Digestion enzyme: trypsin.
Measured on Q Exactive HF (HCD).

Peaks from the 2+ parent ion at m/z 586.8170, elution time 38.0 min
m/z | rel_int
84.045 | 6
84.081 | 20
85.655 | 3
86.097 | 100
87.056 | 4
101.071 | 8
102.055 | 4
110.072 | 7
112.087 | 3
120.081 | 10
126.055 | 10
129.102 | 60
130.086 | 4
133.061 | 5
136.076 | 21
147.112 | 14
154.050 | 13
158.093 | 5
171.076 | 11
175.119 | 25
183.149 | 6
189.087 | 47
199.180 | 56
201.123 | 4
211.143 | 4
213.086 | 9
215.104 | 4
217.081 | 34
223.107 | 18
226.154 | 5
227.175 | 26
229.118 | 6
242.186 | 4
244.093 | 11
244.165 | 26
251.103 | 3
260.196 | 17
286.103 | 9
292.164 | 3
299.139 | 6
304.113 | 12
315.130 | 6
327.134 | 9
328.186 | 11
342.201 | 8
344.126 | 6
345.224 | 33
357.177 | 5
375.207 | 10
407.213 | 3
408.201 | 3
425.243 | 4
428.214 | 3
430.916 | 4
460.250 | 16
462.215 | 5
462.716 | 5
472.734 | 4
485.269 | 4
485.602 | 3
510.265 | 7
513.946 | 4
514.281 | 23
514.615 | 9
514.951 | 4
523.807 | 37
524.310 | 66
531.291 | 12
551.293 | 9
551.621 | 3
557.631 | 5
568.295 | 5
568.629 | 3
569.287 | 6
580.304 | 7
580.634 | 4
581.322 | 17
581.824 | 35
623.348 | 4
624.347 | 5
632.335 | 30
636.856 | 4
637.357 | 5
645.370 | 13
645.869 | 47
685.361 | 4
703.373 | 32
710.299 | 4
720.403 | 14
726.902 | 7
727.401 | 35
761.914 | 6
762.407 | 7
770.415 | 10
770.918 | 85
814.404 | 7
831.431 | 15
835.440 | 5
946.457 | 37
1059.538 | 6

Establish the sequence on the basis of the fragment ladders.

The precursor is at m/z 586.8170, its charge is 2+, and its neutral mass is 1171.619 Da.

y ladder from the C-terminus, baseline water + proton = 19.018:
y1 175.119: +156.101 = R
y3 345.224: +170.105 = tentatively A + V, or G + L/I, order unknown
y4 460.250: +115.026 = possibly D
y5 531.291: +71.041 = A
y6 632.335: +101.044 = T
y7 703.373: +71.038 = A
y8 831.431: +128.058 = Q
y9 946.457: +115.026 = D
y10 1059.538: +113.081 = L/I
Interval from the last y ion to the full peptide (MH+): 113.09 = L/I

In the b series, reading runs from the N-terminus and begins at a proton (1.007):
b2 227.175: +226.168 = possibly L/I + L/I
b3 342.201: +115.026 = D

Putting the steps together: LLDQATA[115.026 Da][170.105 Da]R. This is not a full sequence. L is written for L/I.

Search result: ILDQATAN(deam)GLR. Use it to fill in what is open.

N(deam) weighs 115.027, for the gap of 115.026.
GL weighs 170.106, for the gap of 170.105.
The peptide's calculated mass is 1171.620 Da.

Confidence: almost certain
Labelled peaks: y1 175.119, y3 345.224, y4 460.250, y5 531.291, y6 632.335, y7 703.373, y8 831.431, y9 946.457, y10 1059.538, b2 227.175, b3 342.201, y1-NH3 158.093, y7-H2O 685.361, y8-NH3 814.404, y8-H2O^2 407.213, a2 199.180, int(AN(deam)G) 244.093, int(DQA) 315.130, int(LDQ) 357.177, int(LDQA) 428.214, imm Q-NH3 84.045, imm L/I 86.097, imm Q 101.071, imm R-NH3 112.087